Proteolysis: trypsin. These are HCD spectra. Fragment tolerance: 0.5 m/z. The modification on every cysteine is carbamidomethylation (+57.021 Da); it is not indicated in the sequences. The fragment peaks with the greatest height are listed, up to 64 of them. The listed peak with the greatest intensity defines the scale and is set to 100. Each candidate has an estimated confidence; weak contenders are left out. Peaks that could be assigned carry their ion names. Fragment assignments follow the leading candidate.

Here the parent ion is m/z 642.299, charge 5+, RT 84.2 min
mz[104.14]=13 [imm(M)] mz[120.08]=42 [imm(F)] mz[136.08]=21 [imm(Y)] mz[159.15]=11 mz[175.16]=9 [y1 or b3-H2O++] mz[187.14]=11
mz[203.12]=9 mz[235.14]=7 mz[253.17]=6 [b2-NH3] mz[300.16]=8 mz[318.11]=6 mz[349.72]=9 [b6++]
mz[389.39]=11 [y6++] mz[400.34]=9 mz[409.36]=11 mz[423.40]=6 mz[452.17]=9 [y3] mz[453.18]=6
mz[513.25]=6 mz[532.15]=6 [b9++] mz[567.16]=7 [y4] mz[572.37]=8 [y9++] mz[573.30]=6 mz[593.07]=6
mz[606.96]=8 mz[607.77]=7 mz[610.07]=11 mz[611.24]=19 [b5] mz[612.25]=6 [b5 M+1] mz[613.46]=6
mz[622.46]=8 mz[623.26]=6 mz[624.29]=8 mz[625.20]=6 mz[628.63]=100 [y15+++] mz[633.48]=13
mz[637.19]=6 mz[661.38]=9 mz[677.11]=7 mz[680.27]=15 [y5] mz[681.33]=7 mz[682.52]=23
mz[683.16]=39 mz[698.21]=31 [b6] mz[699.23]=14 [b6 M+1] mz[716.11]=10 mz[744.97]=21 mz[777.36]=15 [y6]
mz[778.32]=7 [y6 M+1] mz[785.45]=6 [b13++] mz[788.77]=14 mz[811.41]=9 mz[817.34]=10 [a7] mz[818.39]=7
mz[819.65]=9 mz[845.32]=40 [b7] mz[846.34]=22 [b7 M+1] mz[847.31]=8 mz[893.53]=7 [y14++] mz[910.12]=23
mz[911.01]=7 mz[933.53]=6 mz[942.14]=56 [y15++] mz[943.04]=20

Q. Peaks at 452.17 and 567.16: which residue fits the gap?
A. Difference 114.99, in line with aspartate (D) (residue mass 115.03).

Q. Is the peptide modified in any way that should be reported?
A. Yes. On the peptide: oxidation on M13.

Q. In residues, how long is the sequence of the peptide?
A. A total of 26 residues.

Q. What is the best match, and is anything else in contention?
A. LRPEDSFMSVYPM(+15.99)QTEHHQTPLDYNR, highly likely

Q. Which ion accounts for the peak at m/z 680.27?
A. At m/z 680.27: y5, corresponding to the last 5 residues (LDYNR), charge 1+.

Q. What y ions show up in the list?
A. y3, y4, y5, y6, y9, y14 and y15.